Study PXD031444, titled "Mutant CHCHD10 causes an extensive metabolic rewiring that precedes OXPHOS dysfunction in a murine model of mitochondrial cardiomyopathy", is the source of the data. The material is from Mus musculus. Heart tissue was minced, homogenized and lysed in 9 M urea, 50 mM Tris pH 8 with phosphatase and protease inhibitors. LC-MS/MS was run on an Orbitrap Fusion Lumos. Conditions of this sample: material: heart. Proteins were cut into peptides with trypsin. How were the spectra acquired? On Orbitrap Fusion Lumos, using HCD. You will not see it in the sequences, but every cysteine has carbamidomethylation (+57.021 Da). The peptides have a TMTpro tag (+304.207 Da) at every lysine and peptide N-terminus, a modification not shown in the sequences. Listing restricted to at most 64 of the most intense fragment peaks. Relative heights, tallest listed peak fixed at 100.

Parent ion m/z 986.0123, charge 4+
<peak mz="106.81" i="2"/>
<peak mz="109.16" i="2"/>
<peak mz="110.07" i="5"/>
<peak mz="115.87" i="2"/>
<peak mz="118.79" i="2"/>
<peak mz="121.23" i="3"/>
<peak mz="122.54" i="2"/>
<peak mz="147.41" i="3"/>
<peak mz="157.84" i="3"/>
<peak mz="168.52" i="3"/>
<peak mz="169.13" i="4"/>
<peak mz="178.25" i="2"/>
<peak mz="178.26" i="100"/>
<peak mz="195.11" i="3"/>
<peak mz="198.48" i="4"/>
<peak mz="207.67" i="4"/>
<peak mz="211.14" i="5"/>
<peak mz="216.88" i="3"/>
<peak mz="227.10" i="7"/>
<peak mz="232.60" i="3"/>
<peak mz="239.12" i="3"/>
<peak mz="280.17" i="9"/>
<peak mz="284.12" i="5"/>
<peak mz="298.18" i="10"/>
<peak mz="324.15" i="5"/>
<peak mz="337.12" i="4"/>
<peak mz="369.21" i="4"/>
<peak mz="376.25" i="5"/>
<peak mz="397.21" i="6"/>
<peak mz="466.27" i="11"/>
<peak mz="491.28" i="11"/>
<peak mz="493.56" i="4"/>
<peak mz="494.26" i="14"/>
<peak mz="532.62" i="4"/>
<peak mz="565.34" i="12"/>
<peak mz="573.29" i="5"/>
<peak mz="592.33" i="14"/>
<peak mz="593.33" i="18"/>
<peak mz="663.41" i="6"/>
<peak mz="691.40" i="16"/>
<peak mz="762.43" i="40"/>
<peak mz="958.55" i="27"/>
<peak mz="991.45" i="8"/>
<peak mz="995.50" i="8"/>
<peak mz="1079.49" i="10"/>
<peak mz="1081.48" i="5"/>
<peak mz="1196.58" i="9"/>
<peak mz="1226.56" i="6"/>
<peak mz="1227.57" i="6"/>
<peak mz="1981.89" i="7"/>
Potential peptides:
  ADTVAPVPPEGLVPISIPEVYEHFFTEEGFGHR | 90%
Formula: C177[13C]7H271N41[15N]2O53; Theoretical neutral mass: 3940.0008 Da; Error: +4.9 ppm; Matched intensity: 47%; Protein match: PGC-1 and ERR-induced regulator in muscle protein 1 (Perm1, Q149B8); Location: 657-689; Taxon: Mus musculus; Order taken from the database: P6-V7, P8-H23, F25-E28, G29-R33
Assignments: 762.43 (b5), 958.55 (b7), 593.33 (PPEGLV internal), 691.40 (b4), 592.33 (b3), 494.26 (PPEGL internal), 491.28 (b2), 1079.49 (y9), 298.18 (PIS internal), 280.17 (PIS-18 internal), 1227.57 (y10+i), 1226.56 (y10), 397.21 (PEGL internal), 324.15 (PPE internal), 376.25 (b1), 573.29 (y5), 110.07 (immonium H), 284.12 (PEG internal), 369.21 (TVAP internal)